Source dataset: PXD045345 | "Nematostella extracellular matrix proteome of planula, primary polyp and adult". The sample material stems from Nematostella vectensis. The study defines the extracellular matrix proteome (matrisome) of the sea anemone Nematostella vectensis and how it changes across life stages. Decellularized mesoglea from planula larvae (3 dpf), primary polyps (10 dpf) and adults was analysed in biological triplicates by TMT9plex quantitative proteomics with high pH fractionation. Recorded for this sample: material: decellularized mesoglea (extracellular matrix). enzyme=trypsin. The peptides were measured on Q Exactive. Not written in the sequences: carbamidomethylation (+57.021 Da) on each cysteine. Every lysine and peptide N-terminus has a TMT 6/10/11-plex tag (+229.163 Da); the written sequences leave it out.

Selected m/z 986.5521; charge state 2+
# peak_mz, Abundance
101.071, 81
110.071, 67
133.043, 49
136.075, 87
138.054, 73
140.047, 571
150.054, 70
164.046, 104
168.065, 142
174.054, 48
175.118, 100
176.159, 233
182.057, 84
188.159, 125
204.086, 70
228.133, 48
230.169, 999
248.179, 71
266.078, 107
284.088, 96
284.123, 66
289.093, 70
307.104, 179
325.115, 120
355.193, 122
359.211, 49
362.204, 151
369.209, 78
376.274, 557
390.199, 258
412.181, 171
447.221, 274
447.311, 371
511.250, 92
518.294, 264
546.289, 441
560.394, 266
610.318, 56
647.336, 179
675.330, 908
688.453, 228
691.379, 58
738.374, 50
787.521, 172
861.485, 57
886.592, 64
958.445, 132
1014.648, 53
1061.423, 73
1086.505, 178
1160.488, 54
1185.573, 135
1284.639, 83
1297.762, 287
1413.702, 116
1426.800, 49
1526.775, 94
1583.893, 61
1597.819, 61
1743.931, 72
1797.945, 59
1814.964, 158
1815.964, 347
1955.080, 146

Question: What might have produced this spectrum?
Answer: CGVEPGEQVVQLAK, probability 99%

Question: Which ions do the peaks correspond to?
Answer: imm(Q) = 101.071, imm(C(cam)) = 133.043, int. QV = 228.133, intact tag = 230.169, int. EPG = 284.123, a1 = 362.204, y1 = 376.274, b1 = 390.199, int. PGEQ = 412.181, b2 = 447.221, y2 = 447.311, int. PGEQV = 511.250, a3 = 518.294, b3 = 546.289, y3 = 560.394, int. PGEQVV = 610.318, a4 = 647.336, b4 = 675.330, y4 = 688.453, y5 = 787.521, y6 = 886.592, b7 = 958.445, y7 = 1014.648, b8 = 1086.505, b9 = 1185.573, b10 = 1284.639, y10 = 1297.762, y11 = 1426.800

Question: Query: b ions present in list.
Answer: b1, b2, b3, b4, b7, b8, b9 and b10.

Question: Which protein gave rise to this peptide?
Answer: D-serine dehydratase-like domain-containing protein (NEMVEDRAFT_v1g216488, A7SRW6), residues 91 to 104.